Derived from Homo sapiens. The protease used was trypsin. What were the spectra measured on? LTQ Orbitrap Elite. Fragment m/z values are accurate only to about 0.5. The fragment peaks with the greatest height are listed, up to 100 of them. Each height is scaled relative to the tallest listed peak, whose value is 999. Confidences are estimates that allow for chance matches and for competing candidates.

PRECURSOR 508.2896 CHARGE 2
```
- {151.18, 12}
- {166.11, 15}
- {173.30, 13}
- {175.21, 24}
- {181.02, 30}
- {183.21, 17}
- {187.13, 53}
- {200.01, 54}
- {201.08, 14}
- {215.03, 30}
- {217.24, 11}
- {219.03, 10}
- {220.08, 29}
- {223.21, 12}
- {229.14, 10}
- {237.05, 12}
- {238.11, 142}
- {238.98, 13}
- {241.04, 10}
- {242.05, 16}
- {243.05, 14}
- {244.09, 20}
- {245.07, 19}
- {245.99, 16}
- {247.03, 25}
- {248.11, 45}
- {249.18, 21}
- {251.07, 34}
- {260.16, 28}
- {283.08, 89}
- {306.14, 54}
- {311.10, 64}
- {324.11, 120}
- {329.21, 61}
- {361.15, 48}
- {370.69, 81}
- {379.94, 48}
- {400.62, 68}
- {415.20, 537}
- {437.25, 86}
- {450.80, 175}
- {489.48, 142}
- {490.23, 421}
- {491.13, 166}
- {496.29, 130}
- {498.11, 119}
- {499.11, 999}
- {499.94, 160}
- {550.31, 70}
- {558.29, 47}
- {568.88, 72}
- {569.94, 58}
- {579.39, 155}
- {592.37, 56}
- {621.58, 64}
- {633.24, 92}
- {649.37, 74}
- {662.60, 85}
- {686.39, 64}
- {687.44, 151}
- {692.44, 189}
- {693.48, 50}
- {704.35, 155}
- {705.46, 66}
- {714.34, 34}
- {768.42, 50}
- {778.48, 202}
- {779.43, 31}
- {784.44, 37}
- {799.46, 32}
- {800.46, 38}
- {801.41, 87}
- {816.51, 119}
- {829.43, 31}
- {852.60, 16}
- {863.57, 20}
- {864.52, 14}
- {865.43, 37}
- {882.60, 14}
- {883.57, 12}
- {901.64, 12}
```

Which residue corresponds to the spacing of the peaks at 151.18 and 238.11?
gap=86.93; residue=serine (S); residue mass=87.03

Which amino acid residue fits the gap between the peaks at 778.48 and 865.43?
Peak-to-peak difference 86.95; matches serine (S), residue mass 87.03.

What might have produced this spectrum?
DAHLLVESK(+4.03) [very strong, 99%]

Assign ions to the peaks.
y1	151.18
b2	187.13
y2-H2O	220.08
y2	238.11
b3-H2O	306.14
b3	324.11
y7++	415.20
b4	437.25
y8++	450.80
parent-H2O++	499.11
b5	550.31
y5	579.39
b6	649.37
y6	692.44
y6 iso1	693.48
b7	778.48
b7 iso1	779.43
y7	829.43
b8	865.43